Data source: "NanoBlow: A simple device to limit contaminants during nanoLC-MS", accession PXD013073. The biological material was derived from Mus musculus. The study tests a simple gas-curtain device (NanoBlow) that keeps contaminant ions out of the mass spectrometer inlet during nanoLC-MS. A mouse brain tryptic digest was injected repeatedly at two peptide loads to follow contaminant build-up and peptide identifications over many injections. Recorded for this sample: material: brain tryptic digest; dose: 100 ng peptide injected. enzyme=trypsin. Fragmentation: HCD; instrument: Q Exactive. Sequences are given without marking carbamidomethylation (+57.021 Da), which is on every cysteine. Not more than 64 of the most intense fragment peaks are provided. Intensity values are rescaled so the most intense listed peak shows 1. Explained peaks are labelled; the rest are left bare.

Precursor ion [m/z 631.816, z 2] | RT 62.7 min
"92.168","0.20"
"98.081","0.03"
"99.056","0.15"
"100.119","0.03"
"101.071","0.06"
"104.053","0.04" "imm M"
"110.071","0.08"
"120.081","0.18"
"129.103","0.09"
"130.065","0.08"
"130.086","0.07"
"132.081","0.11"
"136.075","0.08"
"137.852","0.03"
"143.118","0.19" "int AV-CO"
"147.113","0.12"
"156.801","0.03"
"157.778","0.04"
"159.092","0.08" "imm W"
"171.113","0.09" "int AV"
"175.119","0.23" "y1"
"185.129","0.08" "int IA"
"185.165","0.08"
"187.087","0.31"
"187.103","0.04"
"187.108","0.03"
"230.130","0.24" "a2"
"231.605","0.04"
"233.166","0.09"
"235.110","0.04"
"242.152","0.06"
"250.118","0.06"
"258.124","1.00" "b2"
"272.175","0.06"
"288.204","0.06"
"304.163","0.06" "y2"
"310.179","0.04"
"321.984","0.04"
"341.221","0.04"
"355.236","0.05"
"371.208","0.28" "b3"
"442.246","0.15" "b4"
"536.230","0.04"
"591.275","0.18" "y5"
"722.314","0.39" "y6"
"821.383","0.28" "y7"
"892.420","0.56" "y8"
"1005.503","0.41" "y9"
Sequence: AWIAVMSEAER
Est. probability: 99%
PTMs: none
Intensity explained: 63%
Bond coverage: 7 of 10
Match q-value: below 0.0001
Source protein: Protein kinase C and casein kinase substrate in neurons protein 2 (Pacsin2, Q9WVE8)
Protein positions: 82-92
Neutral mass: 1261.617 Da